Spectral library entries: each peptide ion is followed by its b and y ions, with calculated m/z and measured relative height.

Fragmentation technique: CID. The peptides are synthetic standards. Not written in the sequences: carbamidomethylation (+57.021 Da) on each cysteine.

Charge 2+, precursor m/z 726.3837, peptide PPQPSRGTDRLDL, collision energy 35
323.171	10	b3
468.730	20	b9²⁺
516.314	130	y4
546.781	40	b10²⁺
565.302	20	y10²⁺
603.323	50	b11²⁺
629.331	50	y11²⁺
631.341	10	y5
660.836	999	b12²⁺
663.357	10	b6
677.857	60	y12²⁺
789.410	20	y7
936.453	160	b9

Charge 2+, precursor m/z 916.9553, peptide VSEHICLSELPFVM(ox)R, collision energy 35
322.154	23	y2
421.223	23	y3
453.209	159	b4
454.239	23	y7²⁺
566.293	363	b5
568.291	23	y4
665.344	999	y5
726.324	182	b6
759.384	363	y12²⁺
778.428	363	y6
823.905	136	y13²⁺
839.408	386	b7
867.421	91	y14²⁺
907.471	295	y7
926.440	68	b8
994.503	545	y8
1055.483	318	b9
1107.587	227	y9
1168.567	976	b10
1267.617	885	y10
1380.701	227	y11
1412.688	23	b12
1511.756	91	b13
1658.792	23	b14

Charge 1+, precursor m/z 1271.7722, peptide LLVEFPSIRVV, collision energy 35
455.286	10	b4
573.372	20	y5
602.355	20	b5
670.425	70	y6
817.493	999	y7
899.524	10	b8
946.536	30	y8
1045.604	30	y9
1055.625	310	b9
1154.693	130	b10
1158.688	30	y10

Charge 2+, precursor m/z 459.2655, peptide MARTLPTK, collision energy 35
147.113	140	y1
203.085	10	b2
230.620	30	b4²⁺
248.160	60	y2
287.163	20	b5²⁺
335.689	130	b6²⁺
345.213	410	y3
358.227	20	y6²⁺
359.186	70	b3
386.213	60	b7²⁺
393.745	50	y7²⁺
559.345	60	y5
573.318	999	b5
670.370	50	b6
715.446	40	y6
771.418	749	b7
786.483	40	y7

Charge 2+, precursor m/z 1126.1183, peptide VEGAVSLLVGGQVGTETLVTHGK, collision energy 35
341.193	20	y3
442.241	70	y4
456.245	10	b5
541.309	40	y5
654.393	20	y6
656.361	30	b7
741.899	20	y15²⁺
755.441	80	y7
769.445	140	b8
854.983	20	y17²⁺
868.514	120	b9
884.484	50	y8
898.499	100	y18²⁺
925.535	30	b10
948.033	40	y19²⁺
985.531	60	y9
1012.063	20	y21²⁺
1024.555	30	b21²⁺
1042.553	310	y10
1110.615	30	b12
1141.621	120	y11
1209.684	110	b13
1266.705	10	b14
1269.680	40	y12
1326.701	280	y13
1367.753	30	b15
1383.723	999	y14
1482.791	430	y15
1595.875	220	y16
1597.843	20	b17
1708.959	40	y17
1710.927	30	b18
1795.991	110	y18

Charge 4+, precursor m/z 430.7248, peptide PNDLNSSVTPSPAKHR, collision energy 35
298.503	94	y8³⁺
312.178	38	y2
331.526	75	y9³⁺
348.201	19	y6²⁺
360.537	38	y10³⁺
389.547	75	y11³⁺
396.727	377	y7²⁺
440.214	19	b4
447.251	999	y8²⁺
496.785	584	y9²⁺
540.301	151	y10²⁺
541.613	38	y15³⁺
554.257	75	b5
583.817	75	y11²⁺
728.321	19	b7

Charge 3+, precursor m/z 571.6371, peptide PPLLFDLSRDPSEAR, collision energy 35
175.119	20	y1
246.156	410	y2
308.197	50	b3
375.199	10	y3
415.709	20	y7²⁺
421.281	80	b4
459.225	30	y8²⁺
515.767	559	y9²⁺
520.300	50	b9²⁺
559.283	609	y5
577.814	80	b10²⁺
646.815	350	y11²⁺
669.856	20	b12²⁺
674.310	30	y6
683.376	360	b6
703.357	460	y12²⁺
734.378	879	b13²⁺
759.899	380	y13²⁺
769.896	60	b14²⁺
808.426	999	y14²⁺
883.492	10	b8
917.444	20	y8

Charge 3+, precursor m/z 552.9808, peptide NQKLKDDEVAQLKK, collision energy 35
242.648	96	b4²⁺
243.109	170	b2
275.208	64	y2
294.197	64	y5²⁺
343.732	191	y6²⁺
364.208	74	b6²⁺
371.204	53	b3
388.292	96	y3
408.253	117	y7²⁺
421.722	213	b7²⁺
465.766	308	y8²⁺
484.288	138	b4
486.243	138	b8²⁺
516.350	202	y4
523.280	308	y9²⁺
535.777	489	b9²⁺
571.296	106	b10²⁺
587.388	999	y5
612.383	53	b5
635.325	276	b11²⁺
643.869	436	y11²⁺
686.456	330	y6
691.867	404	b12²⁺
707.917	829	y12²⁺
727.410	117	b6
755.915	670	b13²⁺
771.946	64	y13²⁺
815.499	255	y7
842.437	85	b7
930.525	85	y8
971.479	53	b8
1045.552	64	y9
1070.548	42	b9
1141.585	74	b10
1173.647	11	y10
1269.643	32	b11
1382.727	11	b12

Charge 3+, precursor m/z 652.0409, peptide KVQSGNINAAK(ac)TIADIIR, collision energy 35
201.147	20	y3²⁺
228.171	30	b2
288.203	120	y2
356.229	60	b3
364.208	20	b7²⁺
401.287	130	y3
421.230	20	b8²⁺
443.261	30	b4
456.749	80	b9²⁺
486.298	160	y8²⁺
492.267	110	b10²⁺
500.283	50	b5
516.314	430	y4
521.816	110	y9²⁺
557.335	100	y10²⁺
577.320	500	b11²⁺
587.351	999	y5
614.326	160	b6
627.844	410	b12²⁺
670.898	30	y12²⁺
684.386	460	b13²⁺
700.435	240	y6
719.904	440	b14²⁺
727.410	140	b7
727.920	30	y13²⁺
756.431	40	y14²⁺
777.418	190	b15²⁺
799.947	40	y15²⁺
801.483	390	y7
833.960	370	b16²⁺
841.453	140	b8
863.976	140	y16²⁺
890.502	769	b17²⁺
912.490	90	b9
913.510	40	y17²⁺
971.588	80	y8
983.527	80	b10
1042.625	40	y9
1113.663	20	y10
1153.632	30	b11

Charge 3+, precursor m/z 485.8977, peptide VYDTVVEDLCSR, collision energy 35
175.119	90	y1
211.594	70	y3²⁺
262.151	250	y2
263.139	70	b2
268.136	120	y4²⁺
325.650	220	y5²⁺
378.166	30	b3
390.171	549	y6²⁺
422.182	999	y3
439.705	969	y7²⁺
479.214	190	b4
535.266	220	y4
539.763	30	y9²⁺
578.282	340	b5
650.293	629	y5
677.350	210	b6
678.809	80	y11²⁺
779.335	330	y6
806.393	60	b7
878.404	20	y7
921.420	70	b8
1034.504	10	b9

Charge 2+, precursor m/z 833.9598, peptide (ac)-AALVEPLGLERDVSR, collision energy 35
262.151	30	y2
298.176	220	b3
361.219	539	y3
397.245	170	b4
466.251	80	y8²⁺
476.246	130	y4
522.793	40	y9²⁺
526.287	50	b5
571.320	999	y10²⁺
623.340	30	b6
632.347	130	y5
635.841	50	y11²⁺
685.375	70	y12²⁺
703.388	20	b13²⁺
741.917	80	y13²⁺
746.904	40	b14²⁺
761.390	40	y6
777.436	80	y14²⁺
793.445	60	b8
874.474	20	y7
906.529	20	b9
931.496	30	y8
1044.580	20	y9
1141.632	150	y10
1191.673	80	b11
1270.675	50	y11
1306.700	789	b12
1369.743	10	y12
1405.769	50	b13
1492.801	100	b14

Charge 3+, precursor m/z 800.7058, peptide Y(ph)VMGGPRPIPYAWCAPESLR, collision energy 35
288.203	20	y2
301.169	50	y5²⁺
336.687	20	y6²⁺
343.105	90	b2
375.235	60	y3
416.703	50	y7²⁺
421.175	10	b7²⁺
469.701	30	b8²⁺
474.146	40	b3
504.278	40	y4
509.742	260	y8²⁺
526.243	40	b9²⁺
531.167	130	b4
545.261	60	y9²⁺
574.770	60	b10²⁺
588.189	60	b5
601.330	939	y5
626.793	90	y10²⁺
656.301	220	b11²⁺
672.367	859	y6
675.319	999	y11²⁺
685.242	140	b6
691.820	470	b12²⁺
731.861	110	y12²⁺
780.387	200	y13²⁺
784.860	569	b13²⁺
832.398	629	y7
841.343	100	b7
858.438	60	y14²⁺
864.875	400	b14²⁺
900.393	350	b15²⁺
906.964	70	y15²⁺
935.475	30	y16²⁺
938.395	40	b8
948.920	200	b16²⁺
963.986	120	y17²⁺
1013.441	30	b17²⁺
1018.477	350	y8
1029.506	200	y18²⁺
1051.479	400	b9
1056.957	50	b18²⁺
1079.040	60	y19²⁺
1089.515	110	y9
1113.499	110	b19²⁺
1148.532	30	b10
1252.578	30	y10
1311.596	60	b11
1349.631	40	y11
1382.633	150	b12
1568.712	30	b13
1799.780	10	b15

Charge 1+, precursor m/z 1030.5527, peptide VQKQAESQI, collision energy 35
356.229	10	b3
484.288	330	b4
547.272	20	y5
555.325	150	b5
675.331	140	y6
684.367	589	b6
771.400	390	b7
803.426	759	y7
899.458	999	b8
931.484	40	y8